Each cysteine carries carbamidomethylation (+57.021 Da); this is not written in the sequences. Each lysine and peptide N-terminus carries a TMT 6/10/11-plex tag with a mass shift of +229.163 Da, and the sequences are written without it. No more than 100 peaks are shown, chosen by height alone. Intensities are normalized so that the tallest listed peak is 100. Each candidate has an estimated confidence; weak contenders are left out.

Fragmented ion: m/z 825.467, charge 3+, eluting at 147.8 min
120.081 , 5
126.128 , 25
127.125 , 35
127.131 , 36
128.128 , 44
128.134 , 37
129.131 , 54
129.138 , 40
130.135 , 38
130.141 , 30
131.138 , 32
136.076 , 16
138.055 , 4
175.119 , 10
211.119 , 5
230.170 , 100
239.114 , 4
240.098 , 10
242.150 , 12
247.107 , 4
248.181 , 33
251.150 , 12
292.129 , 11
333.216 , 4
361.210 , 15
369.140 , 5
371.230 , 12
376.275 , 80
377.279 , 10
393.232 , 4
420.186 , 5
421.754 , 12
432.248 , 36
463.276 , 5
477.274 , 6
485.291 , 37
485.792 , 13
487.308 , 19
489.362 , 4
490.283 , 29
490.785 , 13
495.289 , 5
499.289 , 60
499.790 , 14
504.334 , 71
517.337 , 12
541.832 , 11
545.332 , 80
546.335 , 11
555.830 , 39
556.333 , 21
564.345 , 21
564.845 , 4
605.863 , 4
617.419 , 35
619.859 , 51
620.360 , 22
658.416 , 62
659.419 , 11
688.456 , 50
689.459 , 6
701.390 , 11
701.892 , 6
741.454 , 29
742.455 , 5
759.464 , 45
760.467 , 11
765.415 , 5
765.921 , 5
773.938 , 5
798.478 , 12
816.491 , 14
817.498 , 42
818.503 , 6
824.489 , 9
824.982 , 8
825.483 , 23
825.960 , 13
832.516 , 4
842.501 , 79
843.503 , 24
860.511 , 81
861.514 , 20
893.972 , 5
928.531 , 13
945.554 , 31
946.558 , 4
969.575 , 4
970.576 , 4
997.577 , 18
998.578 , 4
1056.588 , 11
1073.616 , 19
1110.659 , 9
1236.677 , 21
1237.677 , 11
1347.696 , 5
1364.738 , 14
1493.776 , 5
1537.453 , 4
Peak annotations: 376.275: y1 +K, 504.334: y2 +Q, 617.419: y3 +I, 688.456: y4 +A, 817.498: y5 +E, 945.554: y6 +Q, 1073.616: y7 +Q, 1236.677: y8 +Y, 1364.738: y9 +Q, 361.210: b1 +M, 432.248: b2 +A, 545.332: b3 +I, 658.416: b4 +I, 759.464: b5 +T, 860.511: b6 +T, 997.577: b7 +H, 499.289: b7++, 1110.659: b8 +L, 555.830: b8++, 619.859: b9++ +Q, 701.390: b10++ +Y, 765.415: b11++ +Q, 893.972: b13++ +QE, 487.308: y2-NH3, 928.531: y6-NH3, 1056.588: y7-NH3, 741.454: b5-H2O, 842.501: b6-H2O, 490.283: b7-H2O++, 333.216: a1, 517.337: a3, 832.516: a6, 969.575: a7, 211.119: int(TH-CO), 239.114: int(TH), 242.150: int(LQ), 251.150: int(HL), 292.129: int(QY), 420.186: int(QYQ), 136.076: immonium Y, 230.170: whole tag, 126.128: tag reporter, 127.125: tag reporter, 127.131: tag reporter, 128.128: tag reporter, 128.134: tag reporter, 129.131: tag reporter, 129.138: tag reporter, 130.135: tag reporter, 130.141: tag reporter, 131.138: tag reporter, 377.279: y1 M+1, 490.785: b7-H2O++ M+1, 499.790: b7++ M+1, 546.335: b3 M+1, 556.333: b8++ M+1, 620.360: b9++ M+1, 659.419: b4 M+1, 689.459: y4 M+1, 701.892: b10++ M+1, 742.455: b5-H2O M+1, 760.467: b5 M+1, 765.921: b11++ M+1, 818.503: y5 M+1, 843.503: b6-H2O M+1, 861.514: b6 M+1, 946.558: y6 M+1, 970.576: a7 M+1, 998.578: b7 M+1, 1237.677: y8 M+1
Peptide call: MAIITTHLQYQQEAIQK (near certain, 99%)
PTMs: only the fixed ones; Formula: C105[13C]8H186N26[15N]2O31S; Matched intensity: 86%; Backbone bonds with an ion: 16 of 16; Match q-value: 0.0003; Protein: BLOC-1-related complex subunit 7 (BORCS7, Q96B45); Organism: Homo sapiens; Precursor neutral mass: 2473.379 Da; Residues whose order the peaks leave open: none

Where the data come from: Material from Homo sapiens was analysed. Recorded for this sample: material: lung tissue; clinical group: never-smoker lung adenocarcinoma without EGFR or ALK alteration; extract: tryptic peptides, high-pH reversed-phase fraction, global proteome; fraction: 22. For digestion, trypsin was used. Spectra from Q Exactive, fragmentation method HCD.